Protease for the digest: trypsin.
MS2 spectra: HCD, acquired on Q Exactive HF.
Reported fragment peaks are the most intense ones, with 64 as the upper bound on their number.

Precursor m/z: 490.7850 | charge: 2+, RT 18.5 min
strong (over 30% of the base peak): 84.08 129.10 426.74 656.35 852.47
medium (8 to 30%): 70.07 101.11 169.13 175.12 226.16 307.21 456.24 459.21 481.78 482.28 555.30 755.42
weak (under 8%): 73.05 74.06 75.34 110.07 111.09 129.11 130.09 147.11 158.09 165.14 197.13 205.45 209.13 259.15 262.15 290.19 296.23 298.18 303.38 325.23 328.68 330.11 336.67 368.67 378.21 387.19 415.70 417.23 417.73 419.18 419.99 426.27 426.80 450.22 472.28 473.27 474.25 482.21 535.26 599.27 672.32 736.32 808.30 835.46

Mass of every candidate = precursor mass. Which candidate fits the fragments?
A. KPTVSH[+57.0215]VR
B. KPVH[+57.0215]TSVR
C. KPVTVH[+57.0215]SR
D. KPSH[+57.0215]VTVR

Best fit: C
b and y ions matched in the spectrum: 8 for A, 9 for B, 13 for C and 6 for D.

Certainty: 90%
Matched peaks: 70.07 -> imm P, 74.06 -> imm T, 84.08 -> imm K-17, 101.11 -> a1, 110.07 -> imm H, 129.11 -> imm R, 158.09 -> y1-17, 169.13 -> internal PV-28, 175.12 -> y1, 197.13 -> internal PV, 209.13 -> b2-17, 226.16 -> b2, 262.15 -> y2, 298.18 -> internal PVT, 307.21 -> b3-18, 325.23 -> b3, 328.68 -> y5(2+), 378.21 -> y6(2+), 417.73 -> y7-18(2+), 426.27 -> b4, 426.74 -> y7(2+), 456.24 -> y3, 481.78 -> precursor-18(2+), 482.28 -> precursor-17(2+), 555.30 -> y4, 656.35 -> y5, 755.42 -> y6, 835.46 -> y7-17, 852.47 -> y7